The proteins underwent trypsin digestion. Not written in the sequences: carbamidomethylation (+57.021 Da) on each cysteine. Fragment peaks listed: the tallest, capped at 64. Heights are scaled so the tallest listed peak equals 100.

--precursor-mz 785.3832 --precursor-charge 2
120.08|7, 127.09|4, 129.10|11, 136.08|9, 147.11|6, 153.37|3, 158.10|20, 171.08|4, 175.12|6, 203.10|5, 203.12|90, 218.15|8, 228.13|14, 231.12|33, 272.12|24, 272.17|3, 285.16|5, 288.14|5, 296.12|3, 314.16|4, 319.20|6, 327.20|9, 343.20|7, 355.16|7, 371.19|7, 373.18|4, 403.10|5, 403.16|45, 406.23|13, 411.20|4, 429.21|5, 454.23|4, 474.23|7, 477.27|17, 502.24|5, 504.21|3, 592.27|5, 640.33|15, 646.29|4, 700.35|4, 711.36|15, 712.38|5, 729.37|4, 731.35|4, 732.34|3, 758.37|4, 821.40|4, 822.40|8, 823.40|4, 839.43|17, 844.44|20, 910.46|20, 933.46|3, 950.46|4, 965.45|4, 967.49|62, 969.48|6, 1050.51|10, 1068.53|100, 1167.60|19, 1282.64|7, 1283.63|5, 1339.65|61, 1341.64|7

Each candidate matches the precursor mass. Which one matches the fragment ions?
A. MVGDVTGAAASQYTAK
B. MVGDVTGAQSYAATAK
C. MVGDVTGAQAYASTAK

Answer: C
Matched b and y ions: 15 for A, 16 for B and 18 for C.

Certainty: 0.99
Annotated peaks:
- 129.10: y1-H2O
- 136.08: immonium Y
- 147.11: y1
- 203.12: a2
- 218.15: y2
- 231.12: b2
- 272.12: int. VGD
- 288.14: b3
- 319.20: y3
- 371.19: int. VGDV
- 373.18: int. GDVT
- 403.16: b4
- 406.23: y4
- 477.27: y5
- 502.24: b5
- 640.33: y6
- 711.36: y7
- 822.40: y8-NH3
- 839.43: y8
- 910.46: y9
- 950.46: y10-NH3
- 967.49: y10
- 1050.51: y11-H2O
- 1068.53: y11
- 1167.60: y12
- 1282.64: y13
- 1339.65: y14